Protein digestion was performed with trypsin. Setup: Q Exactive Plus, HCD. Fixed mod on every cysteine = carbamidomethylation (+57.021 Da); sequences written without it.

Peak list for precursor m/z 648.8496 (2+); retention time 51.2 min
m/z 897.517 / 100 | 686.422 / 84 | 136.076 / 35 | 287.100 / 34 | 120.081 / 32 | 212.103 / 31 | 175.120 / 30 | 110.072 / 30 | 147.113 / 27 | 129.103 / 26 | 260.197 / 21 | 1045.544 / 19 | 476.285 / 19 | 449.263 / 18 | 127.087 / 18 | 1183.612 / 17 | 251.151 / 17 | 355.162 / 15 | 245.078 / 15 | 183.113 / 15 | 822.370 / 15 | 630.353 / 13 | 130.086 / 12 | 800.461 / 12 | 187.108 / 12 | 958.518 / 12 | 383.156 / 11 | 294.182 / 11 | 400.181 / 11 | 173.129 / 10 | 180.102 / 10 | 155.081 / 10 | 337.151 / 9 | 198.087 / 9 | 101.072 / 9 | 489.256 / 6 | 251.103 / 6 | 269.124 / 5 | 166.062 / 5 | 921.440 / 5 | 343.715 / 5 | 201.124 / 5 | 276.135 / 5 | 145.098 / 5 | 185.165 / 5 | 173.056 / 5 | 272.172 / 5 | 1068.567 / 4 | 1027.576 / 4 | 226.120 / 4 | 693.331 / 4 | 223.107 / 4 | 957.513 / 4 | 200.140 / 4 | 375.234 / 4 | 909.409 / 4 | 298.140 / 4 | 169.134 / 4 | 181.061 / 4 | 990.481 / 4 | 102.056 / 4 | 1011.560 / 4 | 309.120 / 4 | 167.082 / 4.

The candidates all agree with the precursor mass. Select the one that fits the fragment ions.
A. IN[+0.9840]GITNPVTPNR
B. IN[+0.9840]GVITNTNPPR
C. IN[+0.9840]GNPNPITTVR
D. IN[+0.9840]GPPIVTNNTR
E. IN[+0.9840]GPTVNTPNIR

Best fit: C

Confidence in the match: very strong, 99%
Fragment matches:
- 175.12: y1
- 375.23: y3
- 476.29: y4
- 686.42: y6
- 343.72: y6 2+
- 800.46: y7
- 897.52: y8
- 449.26: y8 2+
- 1011.56: y9
- 1183.61: y11
- 400.18: b4
- 383.16: b4-NH3
- 201.12: a2
- 269.12: int GNP
- 287.10: int N[+0.9840]GN